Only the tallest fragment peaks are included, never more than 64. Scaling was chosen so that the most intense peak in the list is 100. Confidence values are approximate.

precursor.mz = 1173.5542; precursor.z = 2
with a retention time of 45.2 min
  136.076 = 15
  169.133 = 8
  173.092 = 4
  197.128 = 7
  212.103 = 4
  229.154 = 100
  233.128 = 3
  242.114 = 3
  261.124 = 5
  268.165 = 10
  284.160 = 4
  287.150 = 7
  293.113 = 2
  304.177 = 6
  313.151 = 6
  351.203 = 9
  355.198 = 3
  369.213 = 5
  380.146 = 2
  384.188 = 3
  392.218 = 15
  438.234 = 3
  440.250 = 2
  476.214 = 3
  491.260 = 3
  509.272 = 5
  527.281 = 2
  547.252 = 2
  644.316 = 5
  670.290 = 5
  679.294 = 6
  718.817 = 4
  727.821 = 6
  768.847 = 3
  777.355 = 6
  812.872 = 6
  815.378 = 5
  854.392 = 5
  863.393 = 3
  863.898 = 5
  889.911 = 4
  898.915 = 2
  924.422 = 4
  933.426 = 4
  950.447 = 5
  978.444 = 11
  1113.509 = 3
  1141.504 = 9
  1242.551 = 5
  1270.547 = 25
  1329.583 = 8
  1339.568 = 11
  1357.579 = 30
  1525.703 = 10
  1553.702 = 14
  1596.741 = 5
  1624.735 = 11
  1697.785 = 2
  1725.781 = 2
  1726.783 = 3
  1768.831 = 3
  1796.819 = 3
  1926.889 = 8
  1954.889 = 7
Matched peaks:
229.154 → y(2)
392.218 → y(3)
304.177 → b(2)
644.316 → b(5)
815.378 → b(7)
978.444 → b(8)
1141.504 → b(9)
1270.547 → b(10)
1357.579 → b(11)
679.294 → b(11) 2+
727.821 → b(12) 2+
1553.702 → b(13)
777.355 → b(13) 2+
1624.735 → b(14)
812.872 → b(14) 2+
1725.781 → b(15)
863.393 → b(15) 2+
1796.819 → b(16)
898.915 → b(16) 2+
1954.889 → b(18)
287.150 → b(2)-NH3
1339.568 → b(11)-H2O
670.290 → b(11)-H2O 2+
718.817 → b(12)-H2O 2+
768.847 → b(13)-NH3 2+
854.392 → b(15)-H2O 2+
889.911 → b(16)-H2O 2+
933.426 → b(17)-H2O 2+
950.447 → a(8)
1113.509 → a(9)
1242.551 → a(10)
1329.583 → a(11)
1525.703 → a(13)
1596.741 → a(14)
1697.785 → a(15)
1768.831 → a(16)
1926.889 → a(18)
169.133 → int PV-CO
173.092 → int AT
197.128 → int PV
212.103 → int PN
233.128 → int YP-CO
261.124 → int YP
268.165 → int PVA
284.160 → int SPV
293.113 → int YE
355.198 → int SPVA
369.213 → int PVAT
380.146 → int YES
440.250 → int PVATA
527.281 → int PVATAS
136.076 → imm. Y
863.898 → b(15) 2+ isotope
1726.783 → b(15) isotope
Shortlist:
- FRPNEGNYYESPVATASAYPL, 99%
PTMs: none; Monoisotopic mass: 2345.0964 Da; Precursor mass error: -1.1 ppm; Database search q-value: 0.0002; Protein's organism: Prevotella intermedia; Measured neutral mass: 2345.094 Da

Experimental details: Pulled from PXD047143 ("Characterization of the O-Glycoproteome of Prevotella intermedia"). Organism of origin: Prevotella intermedia ATCC 25611 = DSM 20706. Conditions of this sample: strain: ATCC 25611. The sample was digested using trypsin. Note that the instrument was Orbitrap Fusion Lumos.